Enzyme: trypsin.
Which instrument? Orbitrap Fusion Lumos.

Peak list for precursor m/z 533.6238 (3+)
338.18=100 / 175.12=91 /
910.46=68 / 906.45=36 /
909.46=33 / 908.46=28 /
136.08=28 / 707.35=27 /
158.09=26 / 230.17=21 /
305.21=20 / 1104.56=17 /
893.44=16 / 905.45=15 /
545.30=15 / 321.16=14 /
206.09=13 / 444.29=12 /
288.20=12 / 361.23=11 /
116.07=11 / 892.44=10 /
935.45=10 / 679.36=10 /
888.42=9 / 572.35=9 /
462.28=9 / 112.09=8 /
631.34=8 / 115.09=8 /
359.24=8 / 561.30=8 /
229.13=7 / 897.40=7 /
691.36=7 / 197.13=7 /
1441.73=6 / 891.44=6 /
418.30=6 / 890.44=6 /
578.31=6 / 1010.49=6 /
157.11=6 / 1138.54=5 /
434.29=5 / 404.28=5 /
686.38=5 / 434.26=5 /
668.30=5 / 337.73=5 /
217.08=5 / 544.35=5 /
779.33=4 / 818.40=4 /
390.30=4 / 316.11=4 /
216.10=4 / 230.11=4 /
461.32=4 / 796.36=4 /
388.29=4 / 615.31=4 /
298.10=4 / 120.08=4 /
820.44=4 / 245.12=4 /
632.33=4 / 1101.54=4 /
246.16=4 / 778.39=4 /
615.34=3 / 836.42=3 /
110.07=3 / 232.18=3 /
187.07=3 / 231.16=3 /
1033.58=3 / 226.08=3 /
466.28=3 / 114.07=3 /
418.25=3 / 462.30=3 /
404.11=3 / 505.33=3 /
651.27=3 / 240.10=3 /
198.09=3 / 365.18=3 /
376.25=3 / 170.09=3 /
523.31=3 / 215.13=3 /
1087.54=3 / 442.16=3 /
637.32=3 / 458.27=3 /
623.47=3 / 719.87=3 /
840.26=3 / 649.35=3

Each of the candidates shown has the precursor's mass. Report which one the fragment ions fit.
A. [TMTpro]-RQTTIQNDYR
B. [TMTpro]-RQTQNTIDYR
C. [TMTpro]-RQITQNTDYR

Best fit: C
Matched b and y ions: 7 for A, 8 for B and 12 for C.

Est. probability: 99%
Fragment matches: imm. R-NH3 (112.09); imm. Y (136.08); y1-H2O+ (157.11); y1-NH3+ (158.09); y1+ (175.12); b1++ (231.16); whole tag (305.21); y2-NH3+ (321.16); y2+ (338.18); b1+ (461.32); b5++ (466.28); b6++ (523.31); b2-NH3+ (572.35); b8++ (631.34); y5-NH3+ (651.27); y5+ (668.30); y6-NH3+ (779.33); y6+ (796.36); y7+ (897.40); y8+ (1010.49); y9+ (1138.54)